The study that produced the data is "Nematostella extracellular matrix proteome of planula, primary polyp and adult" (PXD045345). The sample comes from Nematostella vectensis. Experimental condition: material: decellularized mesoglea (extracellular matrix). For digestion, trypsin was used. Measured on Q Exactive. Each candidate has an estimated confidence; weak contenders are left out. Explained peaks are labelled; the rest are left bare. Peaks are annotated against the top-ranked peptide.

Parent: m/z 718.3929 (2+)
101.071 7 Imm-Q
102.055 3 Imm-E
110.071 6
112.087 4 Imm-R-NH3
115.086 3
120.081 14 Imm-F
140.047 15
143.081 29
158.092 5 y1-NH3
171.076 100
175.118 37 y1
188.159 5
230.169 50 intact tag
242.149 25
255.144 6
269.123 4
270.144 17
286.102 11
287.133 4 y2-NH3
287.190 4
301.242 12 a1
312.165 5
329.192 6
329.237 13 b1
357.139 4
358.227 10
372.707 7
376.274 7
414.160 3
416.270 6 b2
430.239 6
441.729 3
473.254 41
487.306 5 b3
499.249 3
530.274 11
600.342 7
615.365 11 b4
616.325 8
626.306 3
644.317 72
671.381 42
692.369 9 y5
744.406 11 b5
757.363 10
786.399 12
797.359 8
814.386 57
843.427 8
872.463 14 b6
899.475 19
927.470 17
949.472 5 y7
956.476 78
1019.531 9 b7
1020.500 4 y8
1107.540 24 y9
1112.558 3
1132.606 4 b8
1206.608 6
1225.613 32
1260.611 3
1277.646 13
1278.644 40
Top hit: [+229.1629]-VSAQEQFLER - 0.99
Formula: C60[13C]4H103N16[15N]O20
Share of listed intensity explained: 24%
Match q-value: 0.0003
Precursor neutral mass: 1434.771 Da